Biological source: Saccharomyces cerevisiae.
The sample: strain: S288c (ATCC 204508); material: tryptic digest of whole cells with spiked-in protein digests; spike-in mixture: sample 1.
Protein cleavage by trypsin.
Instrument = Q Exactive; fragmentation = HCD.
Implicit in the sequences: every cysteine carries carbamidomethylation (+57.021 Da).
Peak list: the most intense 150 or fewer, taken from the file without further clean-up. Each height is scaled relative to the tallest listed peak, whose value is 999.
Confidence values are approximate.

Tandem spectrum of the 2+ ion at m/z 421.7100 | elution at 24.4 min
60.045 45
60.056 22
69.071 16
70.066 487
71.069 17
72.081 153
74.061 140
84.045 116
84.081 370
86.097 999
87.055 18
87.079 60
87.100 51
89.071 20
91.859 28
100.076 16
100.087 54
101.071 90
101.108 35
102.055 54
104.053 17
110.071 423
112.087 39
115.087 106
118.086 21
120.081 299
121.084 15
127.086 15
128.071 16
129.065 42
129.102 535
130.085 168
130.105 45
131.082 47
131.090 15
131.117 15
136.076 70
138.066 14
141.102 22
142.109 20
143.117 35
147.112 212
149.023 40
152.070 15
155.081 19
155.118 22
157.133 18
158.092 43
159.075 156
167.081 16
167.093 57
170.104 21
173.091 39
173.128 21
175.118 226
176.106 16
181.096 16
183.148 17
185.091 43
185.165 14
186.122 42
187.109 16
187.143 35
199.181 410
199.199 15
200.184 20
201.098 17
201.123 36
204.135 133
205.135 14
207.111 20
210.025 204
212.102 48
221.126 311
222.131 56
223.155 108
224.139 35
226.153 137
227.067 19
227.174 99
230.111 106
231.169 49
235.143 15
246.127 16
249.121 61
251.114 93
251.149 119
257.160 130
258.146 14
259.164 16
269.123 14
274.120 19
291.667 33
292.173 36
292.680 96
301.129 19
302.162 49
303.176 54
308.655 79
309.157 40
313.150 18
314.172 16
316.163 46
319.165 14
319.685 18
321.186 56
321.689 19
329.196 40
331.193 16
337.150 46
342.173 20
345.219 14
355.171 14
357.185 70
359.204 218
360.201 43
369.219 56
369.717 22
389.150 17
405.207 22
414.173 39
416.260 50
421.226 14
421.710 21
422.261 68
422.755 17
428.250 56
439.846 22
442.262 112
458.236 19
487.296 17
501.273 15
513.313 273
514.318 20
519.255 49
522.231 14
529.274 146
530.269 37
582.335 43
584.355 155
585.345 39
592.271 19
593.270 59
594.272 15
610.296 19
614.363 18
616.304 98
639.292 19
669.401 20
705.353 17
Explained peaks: 147.112 is y1 +K; 204.135 is y2 +G; 319.165 is y3 +D; 592.271 is y5 +CL; 705.353 is y6 +L; 251.149 is b2 +HL; 639.292 is b5 +CLD; 129.102 is y1-18; 130.085 is y1-17; 186.122 is y2-18; 187.109 is y2-17; 223.155 is a2; 421.710 is prec^2; 389.150 is internal-CLD; 84.081 is imm. K-17; 86.097 is imm. L/I; 101.108 is imm. K; 110.071 is imm. H; 87.100 is imm. L/I iso1; 130.105 is y1-18 iso1; 131.090 is y1-17 iso1
Best match: HLCLDGK [80%]